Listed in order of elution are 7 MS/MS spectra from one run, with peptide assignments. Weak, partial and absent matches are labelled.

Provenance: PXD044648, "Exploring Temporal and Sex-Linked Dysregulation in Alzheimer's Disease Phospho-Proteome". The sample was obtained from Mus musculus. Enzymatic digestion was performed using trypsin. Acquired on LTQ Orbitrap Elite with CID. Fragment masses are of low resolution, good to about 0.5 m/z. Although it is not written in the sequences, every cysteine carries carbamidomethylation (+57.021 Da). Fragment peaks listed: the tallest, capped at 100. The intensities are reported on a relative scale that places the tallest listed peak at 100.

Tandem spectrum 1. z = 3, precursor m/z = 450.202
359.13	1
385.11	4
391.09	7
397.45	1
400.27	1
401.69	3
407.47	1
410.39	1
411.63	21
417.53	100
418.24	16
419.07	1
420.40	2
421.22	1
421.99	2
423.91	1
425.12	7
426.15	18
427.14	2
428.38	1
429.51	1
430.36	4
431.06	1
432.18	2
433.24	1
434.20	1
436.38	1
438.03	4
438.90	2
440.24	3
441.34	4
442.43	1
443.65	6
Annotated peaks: none
Sequences that fit: no reliable match

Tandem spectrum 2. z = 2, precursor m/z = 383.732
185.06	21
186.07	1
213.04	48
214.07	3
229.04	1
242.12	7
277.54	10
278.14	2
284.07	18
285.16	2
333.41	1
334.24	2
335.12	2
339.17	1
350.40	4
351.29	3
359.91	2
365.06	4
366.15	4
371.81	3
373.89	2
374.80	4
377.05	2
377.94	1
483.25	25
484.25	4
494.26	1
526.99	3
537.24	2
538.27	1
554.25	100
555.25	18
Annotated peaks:
| m/z | ion |
|---|---|
| 554.25 | y6+ |
| 213.04 | b2+ |
| 483.25 | y5+ |
| 185.06 | a2+ |
| 284.07 | b3+ |
| 555.25 | y6+ iso1 |
| 277.54 | y6++ |
| 242.12 | y5++ |
| 374.80 | parent-H2O++ |
| 484.25 | y5+ iso1 |
Sequences that fit:
1. IVAPPGGR | 50%

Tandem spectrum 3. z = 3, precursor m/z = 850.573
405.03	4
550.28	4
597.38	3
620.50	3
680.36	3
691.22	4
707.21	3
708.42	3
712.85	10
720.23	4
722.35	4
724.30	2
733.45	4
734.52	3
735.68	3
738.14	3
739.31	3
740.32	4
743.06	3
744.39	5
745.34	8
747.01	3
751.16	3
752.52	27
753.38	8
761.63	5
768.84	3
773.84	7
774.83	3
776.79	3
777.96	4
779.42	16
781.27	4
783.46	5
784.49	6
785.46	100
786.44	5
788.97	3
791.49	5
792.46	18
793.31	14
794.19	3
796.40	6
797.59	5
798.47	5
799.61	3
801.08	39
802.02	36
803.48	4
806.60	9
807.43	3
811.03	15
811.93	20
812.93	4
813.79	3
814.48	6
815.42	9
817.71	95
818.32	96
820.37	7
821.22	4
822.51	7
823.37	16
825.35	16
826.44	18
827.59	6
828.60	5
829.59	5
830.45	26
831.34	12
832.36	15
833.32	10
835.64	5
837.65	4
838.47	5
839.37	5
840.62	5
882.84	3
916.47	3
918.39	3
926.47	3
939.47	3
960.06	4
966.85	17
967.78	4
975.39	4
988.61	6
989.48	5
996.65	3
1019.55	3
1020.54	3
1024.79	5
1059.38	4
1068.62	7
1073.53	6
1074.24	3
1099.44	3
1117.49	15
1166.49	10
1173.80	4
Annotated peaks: none
Sequences that fit: none found

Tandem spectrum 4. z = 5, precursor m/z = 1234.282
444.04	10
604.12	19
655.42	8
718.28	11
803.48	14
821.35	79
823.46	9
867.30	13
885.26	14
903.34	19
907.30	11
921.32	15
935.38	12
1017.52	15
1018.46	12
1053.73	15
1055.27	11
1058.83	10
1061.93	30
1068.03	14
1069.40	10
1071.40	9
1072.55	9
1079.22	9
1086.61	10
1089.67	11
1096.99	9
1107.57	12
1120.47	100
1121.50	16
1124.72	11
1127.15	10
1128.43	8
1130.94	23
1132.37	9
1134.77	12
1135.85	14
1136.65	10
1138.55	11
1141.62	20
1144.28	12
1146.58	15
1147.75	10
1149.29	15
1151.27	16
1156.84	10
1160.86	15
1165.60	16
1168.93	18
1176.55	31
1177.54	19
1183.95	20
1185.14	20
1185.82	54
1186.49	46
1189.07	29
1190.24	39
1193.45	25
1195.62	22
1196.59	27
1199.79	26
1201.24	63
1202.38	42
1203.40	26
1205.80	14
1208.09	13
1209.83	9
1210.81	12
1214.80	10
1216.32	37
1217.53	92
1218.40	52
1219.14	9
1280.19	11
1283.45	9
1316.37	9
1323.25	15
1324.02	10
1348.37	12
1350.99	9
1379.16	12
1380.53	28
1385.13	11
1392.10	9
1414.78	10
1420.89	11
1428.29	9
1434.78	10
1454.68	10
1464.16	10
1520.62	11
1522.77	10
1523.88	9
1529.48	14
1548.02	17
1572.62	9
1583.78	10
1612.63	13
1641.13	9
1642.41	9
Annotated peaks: none
Sequences that fit: unidentified

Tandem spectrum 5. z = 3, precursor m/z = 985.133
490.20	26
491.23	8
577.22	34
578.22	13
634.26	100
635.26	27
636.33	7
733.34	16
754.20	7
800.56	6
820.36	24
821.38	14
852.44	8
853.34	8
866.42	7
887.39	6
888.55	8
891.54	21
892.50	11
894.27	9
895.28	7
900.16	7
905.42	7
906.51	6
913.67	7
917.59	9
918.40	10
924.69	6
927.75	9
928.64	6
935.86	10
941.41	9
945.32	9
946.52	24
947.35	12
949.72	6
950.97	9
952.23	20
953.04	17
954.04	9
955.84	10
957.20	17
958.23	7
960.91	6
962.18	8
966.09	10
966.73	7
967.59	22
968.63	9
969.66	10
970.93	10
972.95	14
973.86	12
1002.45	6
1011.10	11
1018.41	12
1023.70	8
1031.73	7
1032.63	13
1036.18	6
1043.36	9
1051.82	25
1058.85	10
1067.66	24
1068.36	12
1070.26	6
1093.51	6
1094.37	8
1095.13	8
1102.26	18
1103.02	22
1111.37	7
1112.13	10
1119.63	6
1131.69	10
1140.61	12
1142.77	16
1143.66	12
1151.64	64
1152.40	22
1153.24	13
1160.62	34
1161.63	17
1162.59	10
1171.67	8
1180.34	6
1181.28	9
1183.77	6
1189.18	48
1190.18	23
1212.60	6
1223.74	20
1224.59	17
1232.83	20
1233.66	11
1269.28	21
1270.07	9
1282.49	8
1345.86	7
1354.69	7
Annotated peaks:
| m/z | ion |
|---|---|
| 634.26 | y6+ |
| 1151.64 | b21-H2O++ |
| 1189.18 | b22++ |
| 1160.62 | b21++ |
| 577.22 | y5+ |
| 635.26 | y6+ iso1 |
| 490.20 | y4+ |
| 820.36 | y8+ |
| 1067.66 | b19++ |
| 891.54 | y9+ |
| 733.34 | y7+ |
| 821.38 | y8+ iso1 |
| 578.22 | y5+ iso1 |
| 1018.41 | b19-H3PO4++ |
| 892.50 | y9+ iso1 |
| 491.23 | y4+ iso1 |
| 852.44 | b7+ |
| 1354.69 | b25++ |
| 1119.63 | y11+ |
| 1183.77 | b23-H3PO4++ |
Sequences that fit:
1. S(+79.97)KTDLLNPEEAEDQLADIASVGSPFAR | 65%
2. SKT(+79.97)DLLNPEEAEDQLADIASVGSPFAR | 30%
Species: Mus musculus

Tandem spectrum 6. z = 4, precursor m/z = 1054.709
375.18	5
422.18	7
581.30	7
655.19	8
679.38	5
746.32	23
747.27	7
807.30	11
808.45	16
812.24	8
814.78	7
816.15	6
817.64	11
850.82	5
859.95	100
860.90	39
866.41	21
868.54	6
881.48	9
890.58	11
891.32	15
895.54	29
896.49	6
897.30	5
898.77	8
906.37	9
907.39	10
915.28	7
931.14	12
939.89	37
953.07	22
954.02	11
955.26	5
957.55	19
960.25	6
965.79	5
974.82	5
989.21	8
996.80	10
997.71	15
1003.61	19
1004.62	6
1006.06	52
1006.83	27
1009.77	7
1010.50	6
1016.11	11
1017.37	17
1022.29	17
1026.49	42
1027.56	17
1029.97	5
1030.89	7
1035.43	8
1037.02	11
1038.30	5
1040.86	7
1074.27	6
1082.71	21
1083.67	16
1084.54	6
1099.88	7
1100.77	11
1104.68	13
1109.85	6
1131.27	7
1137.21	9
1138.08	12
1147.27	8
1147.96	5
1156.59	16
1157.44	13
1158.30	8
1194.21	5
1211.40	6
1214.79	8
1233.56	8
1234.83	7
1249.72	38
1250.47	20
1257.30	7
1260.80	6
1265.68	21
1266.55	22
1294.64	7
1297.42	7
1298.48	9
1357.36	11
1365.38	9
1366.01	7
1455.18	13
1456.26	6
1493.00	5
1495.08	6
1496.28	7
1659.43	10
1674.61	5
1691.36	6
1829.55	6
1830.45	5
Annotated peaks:
| m/z | ion |
|---|---|
| 859.95 | y14++ |
| 1026.49 | y17++ |
| 1249.72 | b21++ |
| 895.54 | y15++ |
| 746.32 | y6+ |
| 953.07 | y16++ |
| 1003.61 | b9+ |
| 1017.37 | y8-H2O+ or y17-H2O++ |
| 1156.59 | b19++ |
| 1104.68 | b10+ |
| 807.30 | b7+ |
| 906.37 | y7+ |
| 1298.48 | b22++ |
| 1035.43 | y8+ |
| 1233.56 | b11+ |
| 422.18 | y3+ |
| 1099.88 | y18++ |
| 747.27 | y6+ iso1 |
| 1004.62 | b9+ iso1 |
| 679.38 | b6+ |
Sequences that fit:
1. LIPLLEQPVTEDDS(+79.97)EEEFFDAPCSPLEECPQVSCR | 85%
2. LIPLLEQPVT(+79.97)EDDSEEEFFDAPCSPLEECPQVSCR | 5%
PTMs: phosphorylation on S14
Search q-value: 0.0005
Species: Mus musculus

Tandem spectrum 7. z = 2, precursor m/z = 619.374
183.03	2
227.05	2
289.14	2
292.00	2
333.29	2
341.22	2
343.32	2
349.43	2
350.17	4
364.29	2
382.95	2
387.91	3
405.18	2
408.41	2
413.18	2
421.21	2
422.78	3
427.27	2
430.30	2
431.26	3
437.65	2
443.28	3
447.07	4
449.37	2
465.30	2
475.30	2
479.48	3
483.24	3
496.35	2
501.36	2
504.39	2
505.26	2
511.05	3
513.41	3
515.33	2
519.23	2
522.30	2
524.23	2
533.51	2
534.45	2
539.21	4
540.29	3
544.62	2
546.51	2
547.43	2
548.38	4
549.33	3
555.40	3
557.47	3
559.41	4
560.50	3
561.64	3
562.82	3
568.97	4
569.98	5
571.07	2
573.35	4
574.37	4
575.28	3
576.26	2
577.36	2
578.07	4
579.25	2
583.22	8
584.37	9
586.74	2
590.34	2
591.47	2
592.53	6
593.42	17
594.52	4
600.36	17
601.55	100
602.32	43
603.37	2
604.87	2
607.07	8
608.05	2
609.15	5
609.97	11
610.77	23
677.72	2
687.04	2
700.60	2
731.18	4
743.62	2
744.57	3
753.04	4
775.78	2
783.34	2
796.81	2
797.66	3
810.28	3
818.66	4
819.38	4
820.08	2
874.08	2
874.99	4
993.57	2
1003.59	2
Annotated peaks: none
Sequences that fit: no peptide assigned